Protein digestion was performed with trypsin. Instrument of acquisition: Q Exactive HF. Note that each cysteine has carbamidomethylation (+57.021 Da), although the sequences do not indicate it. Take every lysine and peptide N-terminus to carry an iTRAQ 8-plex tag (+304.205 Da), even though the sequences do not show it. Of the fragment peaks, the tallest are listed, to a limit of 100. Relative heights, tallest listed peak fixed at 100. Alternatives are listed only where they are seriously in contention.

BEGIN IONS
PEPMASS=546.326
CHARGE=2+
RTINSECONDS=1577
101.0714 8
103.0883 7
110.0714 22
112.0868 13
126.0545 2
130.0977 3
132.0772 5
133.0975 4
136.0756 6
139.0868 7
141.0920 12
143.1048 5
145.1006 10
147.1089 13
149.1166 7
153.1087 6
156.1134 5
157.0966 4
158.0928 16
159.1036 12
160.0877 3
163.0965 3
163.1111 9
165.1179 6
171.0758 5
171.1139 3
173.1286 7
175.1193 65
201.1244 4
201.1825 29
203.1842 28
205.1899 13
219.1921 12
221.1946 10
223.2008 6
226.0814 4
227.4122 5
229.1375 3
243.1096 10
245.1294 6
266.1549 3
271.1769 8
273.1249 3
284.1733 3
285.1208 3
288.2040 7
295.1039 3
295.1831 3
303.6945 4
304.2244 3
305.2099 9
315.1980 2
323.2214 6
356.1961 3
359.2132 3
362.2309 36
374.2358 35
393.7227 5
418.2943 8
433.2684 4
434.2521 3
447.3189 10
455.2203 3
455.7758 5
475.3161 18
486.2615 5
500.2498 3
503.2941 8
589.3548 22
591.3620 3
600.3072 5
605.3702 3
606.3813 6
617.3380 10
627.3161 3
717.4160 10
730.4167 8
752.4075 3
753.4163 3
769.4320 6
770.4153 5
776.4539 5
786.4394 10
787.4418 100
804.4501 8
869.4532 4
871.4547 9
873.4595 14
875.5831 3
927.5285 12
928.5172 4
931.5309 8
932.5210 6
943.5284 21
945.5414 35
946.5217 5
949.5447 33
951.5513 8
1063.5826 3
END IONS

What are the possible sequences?
GLNQSLR - 0.99

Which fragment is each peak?
101.0714 [imm Q] | 112.0868 [imm R-NH3] | 158.0928 [y1-NH3] | 175.1193 [y1] | 271.1769 [y2-NH3] | 288.2040 [y2] | 305.2099 [intact tag] | 362.2309 [b1] | 447.3189 [a2] | 475.3161 [b2] | 486.2615 [y4-NH3] | 503.2941 [y4] | 589.3548 [b3] | 600.3072 [y5-NH3] | 617.3380 [y5] | 717.4160 [b4] | 730.4167 [y6] | 776.4539 [a5] | 786.4394 [b5-H2O] | 804.4501 [b5]

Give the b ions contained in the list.
b1, b2, b3, b4 and b5.

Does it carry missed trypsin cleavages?
No.